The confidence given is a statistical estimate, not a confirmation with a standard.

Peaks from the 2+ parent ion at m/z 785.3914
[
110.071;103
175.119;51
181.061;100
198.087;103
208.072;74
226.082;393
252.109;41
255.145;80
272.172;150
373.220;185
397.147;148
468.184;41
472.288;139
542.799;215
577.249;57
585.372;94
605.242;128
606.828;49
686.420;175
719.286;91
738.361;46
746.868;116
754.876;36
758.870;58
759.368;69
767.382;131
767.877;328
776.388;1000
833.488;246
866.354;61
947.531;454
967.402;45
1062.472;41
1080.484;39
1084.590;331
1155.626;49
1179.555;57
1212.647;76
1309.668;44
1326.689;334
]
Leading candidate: (+42.01)-NSNGAHNFTIVTPR, 0.90
Modifications: acetylation on the N-terminus; Formula: C67H104N22O22; Error: -0.8 ppm; Cleavages seen: 12 of 13; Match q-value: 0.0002; Residues whose order the peaks leave open: N1-S2
Peak identities:
[
110.071;103 <immonium H>
175.119;51 <y1>
181.061;100 <none>
198.087;103 <none>
208.072;74 <none>
226.082;393 <b2-H2O>
252.109;41 <internal HN>
255.145;80 <y2-NH3>
272.172;150 <y2>
373.220;185 <y3>
397.147;148 <b4-H2O>
468.184;41 <b5-H2O>
472.288;139 <y4>
542.799;215 <y9++>
577.249;57 <none>
585.372;94 <y5>
605.242;128 <b6-H2O>
606.828;49 <y11++>
686.420;175 <y6>
719.286;91 <b7-H2O>
738.361;46 <none>
746.868;116 <none>
754.876;36 <none>
758.870;58 <none>
759.368;69 <none>
767.382;131 <none>
767.877;328 <none>
776.388;1000 <precursor-H2O++>
833.488;246 <y7>
866.354;61 <b8-H2O>
947.531;454 <y8>
967.402;45 <b9-H2O>
1062.472;41 <none>
1080.484;39 <b10-H2O>
1084.590;331 <y9>
1155.626;49 <y10>
1179.555;57 <b11-H2O>
1212.647;76 <y11>
1309.668;44 <y12-NH3>
1326.689;334 <y12>
]

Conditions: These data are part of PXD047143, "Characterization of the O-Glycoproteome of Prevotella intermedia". The specimen is from Prevotella intermedia ATCC 25611 = DSM 20706. Recorded for this sample: strain: ATCC 25611. The sample was digested using trypsin. Run on Orbitrap Fusion Lumos.